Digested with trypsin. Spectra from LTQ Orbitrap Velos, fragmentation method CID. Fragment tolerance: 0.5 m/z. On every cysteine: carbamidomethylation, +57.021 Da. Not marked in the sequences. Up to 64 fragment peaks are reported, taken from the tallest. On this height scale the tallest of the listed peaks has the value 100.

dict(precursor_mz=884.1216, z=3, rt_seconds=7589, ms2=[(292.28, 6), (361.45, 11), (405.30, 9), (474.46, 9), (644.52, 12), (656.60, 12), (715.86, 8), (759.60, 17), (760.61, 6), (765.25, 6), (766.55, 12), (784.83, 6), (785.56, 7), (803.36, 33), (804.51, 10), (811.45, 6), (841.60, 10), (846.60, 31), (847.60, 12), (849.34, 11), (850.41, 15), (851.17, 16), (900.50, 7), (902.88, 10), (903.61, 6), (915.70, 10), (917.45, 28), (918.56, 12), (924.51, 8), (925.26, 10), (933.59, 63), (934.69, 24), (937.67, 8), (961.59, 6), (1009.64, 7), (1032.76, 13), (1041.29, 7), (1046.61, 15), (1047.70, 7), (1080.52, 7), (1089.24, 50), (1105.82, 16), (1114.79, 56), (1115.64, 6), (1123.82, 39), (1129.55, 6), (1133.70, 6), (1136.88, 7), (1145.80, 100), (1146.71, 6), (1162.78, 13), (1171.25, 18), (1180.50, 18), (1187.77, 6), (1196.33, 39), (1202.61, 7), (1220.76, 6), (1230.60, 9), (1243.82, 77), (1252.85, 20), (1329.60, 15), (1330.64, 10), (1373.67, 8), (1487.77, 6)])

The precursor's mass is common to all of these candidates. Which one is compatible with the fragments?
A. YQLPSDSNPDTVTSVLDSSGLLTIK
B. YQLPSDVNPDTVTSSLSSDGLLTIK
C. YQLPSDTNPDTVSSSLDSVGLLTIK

YQLPSDVNPDTVTSSLSSDGLLTIK, labeled B. b and y ions matched to peaks: 11 for A, 20 for B and 10 for C.

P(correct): 0.99
Peak labels:
m/z 292.28: b2
m/z 361.45: y3
m/z 405.30: b3
m/z 474.46: y4
m/z 644.52: y6
m/z 656.60: b12-18(2+)
m/z 715.86: b13(2+)
m/z 759.60: b14(2+) or y7
m/z 803.36: b7
m/z 804.51: b7 M+1
m/z 846.60: y8
m/z 847.60: y8 M+1
m/z 850.41: b16-18(2+)
m/z 900.50: b8-17
m/z 902.88: b17(2+)
m/z 917.45: b8
m/z 918.56: b8 M+1
m/z 924.51: y18(2+)
m/z 933.59: y9
m/z 934.69: y9 M+1
m/z 937.67: b18-18(2+)
m/z 1032.76: b20(2+)
m/z 1046.61: y10
m/z 1047.70: y10 M+1
m/z 1089.24: b21(2+)
m/z 1114.79: y22-18(2+)
m/z 1123.82: y22(2+)
m/z 1129.55: b10
m/z 1133.70: y11
m/z 1145.80: b22(2+)
m/z 1171.25: y23-18(2+)
m/z 1180.50: y23(2+)
m/z 1196.33: b23(2+)
m/z 1220.76: y12
m/z 1230.60: b11
m/z 1243.82: b24-18(2+) or y24(2+)
m/z 1252.85: b24(2+)
m/z 1329.60: b12
m/z 1330.64: b12 M+1